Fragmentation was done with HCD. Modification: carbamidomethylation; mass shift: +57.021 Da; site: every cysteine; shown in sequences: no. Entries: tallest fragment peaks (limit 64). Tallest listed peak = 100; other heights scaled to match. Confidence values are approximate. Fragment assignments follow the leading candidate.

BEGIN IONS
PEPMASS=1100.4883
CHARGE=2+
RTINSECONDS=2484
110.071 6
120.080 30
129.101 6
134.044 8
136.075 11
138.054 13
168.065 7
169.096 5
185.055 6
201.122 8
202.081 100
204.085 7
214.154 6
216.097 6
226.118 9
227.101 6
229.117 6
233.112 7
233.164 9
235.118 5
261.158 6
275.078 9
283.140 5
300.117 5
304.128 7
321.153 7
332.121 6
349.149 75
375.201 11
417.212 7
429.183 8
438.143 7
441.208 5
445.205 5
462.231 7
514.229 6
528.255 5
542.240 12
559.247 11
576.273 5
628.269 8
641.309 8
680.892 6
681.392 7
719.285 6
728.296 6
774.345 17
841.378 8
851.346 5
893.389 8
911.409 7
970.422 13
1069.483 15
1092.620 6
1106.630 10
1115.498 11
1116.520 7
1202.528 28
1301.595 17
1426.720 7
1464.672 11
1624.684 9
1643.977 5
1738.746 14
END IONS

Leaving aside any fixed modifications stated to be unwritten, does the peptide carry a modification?
The answer is no.

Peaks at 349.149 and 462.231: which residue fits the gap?
A difference of 113.082 is observed; it matches leucine or isoleucine (L/I), residue mass 113.084.

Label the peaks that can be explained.
imm. H at 110.07 | imm. F at 120.08 | y1 at 134.04 | imm. Y at 136.08 | b2-NH3 at 185.06 | DI-CO internal at 201.12 | b2 at 202.08 | DI internal at 229.12 | y2 at 233.11 | FL-CO internal at 233.16 | HP internal at 235.12 | FL internal at 261.16 | NC internal at 275.08 | PSD internal at 300.12 | a3 at 321.15 | b3-NH3 at 332.12 | b3 at 349.15 | NFL internal at 375.20 | SGFH internal at 429.18 | NCY internal at 438.14 | b4-NH3 at 445.21 | b4 at 462.23 | PSDIE internal at 542.24 | b5-NH3 at 559.25 | b5 at 576.27 | PSDIEV internal at 641.31 | b6-NH3 at 719.29 | y7 at 774.35 | y8-H2O at 893.39 | y8 at 911.41 | y10 at 1115.50 | y11 at 1202.53 | y12 at 1301.60 | y13 at 1464.67 | y14 at 1624.68 | y15 at 1738.75

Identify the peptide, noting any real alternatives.
SNFLNCYVSGFHPSDIEVD (0.99)

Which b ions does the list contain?
b2, b3, b4 and b5.